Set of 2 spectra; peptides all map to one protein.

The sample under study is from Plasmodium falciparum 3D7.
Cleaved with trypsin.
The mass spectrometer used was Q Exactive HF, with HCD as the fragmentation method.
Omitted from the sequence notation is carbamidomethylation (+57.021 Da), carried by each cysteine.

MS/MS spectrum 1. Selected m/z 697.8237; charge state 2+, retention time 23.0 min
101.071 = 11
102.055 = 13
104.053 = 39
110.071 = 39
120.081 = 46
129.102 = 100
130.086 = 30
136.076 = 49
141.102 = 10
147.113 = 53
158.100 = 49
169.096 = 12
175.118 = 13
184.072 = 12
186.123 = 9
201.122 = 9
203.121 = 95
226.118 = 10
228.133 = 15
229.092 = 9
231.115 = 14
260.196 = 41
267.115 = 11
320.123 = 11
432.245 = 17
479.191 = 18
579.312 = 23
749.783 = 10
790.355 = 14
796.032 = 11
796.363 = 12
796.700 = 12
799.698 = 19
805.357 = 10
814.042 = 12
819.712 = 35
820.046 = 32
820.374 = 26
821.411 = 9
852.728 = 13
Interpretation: MVNNDNQFGDLK, 0.99
Fragment assignments:
m/z 101.071: imm Q
m/z 104.053: imm M
m/z 120.081: imm F
m/z 129.102: y1-H2O
m/z 130.086: y1-NH3
m/z 147.113: y1
m/z 203.121: a2
m/z 231.115: b2
m/z 260.196: y2
m/z 320.123: internal FGD
m/z 432.245: y4
m/z 579.312: y5
m/z 821.411: y7

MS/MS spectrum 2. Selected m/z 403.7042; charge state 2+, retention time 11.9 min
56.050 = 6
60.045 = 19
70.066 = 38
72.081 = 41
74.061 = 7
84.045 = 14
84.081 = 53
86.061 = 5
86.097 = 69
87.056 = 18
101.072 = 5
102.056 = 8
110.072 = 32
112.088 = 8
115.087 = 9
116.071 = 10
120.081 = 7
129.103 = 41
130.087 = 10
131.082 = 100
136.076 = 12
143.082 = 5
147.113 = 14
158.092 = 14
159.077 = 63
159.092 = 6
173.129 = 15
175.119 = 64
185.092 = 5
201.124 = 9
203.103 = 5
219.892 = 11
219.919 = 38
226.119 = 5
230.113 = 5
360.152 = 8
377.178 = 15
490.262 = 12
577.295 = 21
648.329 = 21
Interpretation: SAASLSDR, 0.99
Fragment assignments:
m/z 60.045: a1
m/z 86.097: imm L/I
m/z 112.088: imm R-NH3
m/z 115.087: internal AA-CO
m/z 131.082: a2
m/z 143.082: internal AA
m/z 158.092: y1-NH3
m/z 159.077: b2
m/z 173.129: internal SL-CO
m/z 175.119: y1
m/z 201.124: internal SL
m/z 230.113: b3
m/z 360.152: y3-NH3
m/z 377.178: y3
m/z 490.262: y4
m/z 577.295: y5
m/z 648.329: y6

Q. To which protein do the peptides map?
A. acetate--CoA ligase (PF3D7_0627800, C6KTB4).

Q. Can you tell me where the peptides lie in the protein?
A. SAASLSDR (201-208), MVNNDNQFGDLK (466-477).

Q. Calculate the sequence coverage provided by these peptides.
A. 20 of 997 amino acid residues (2%).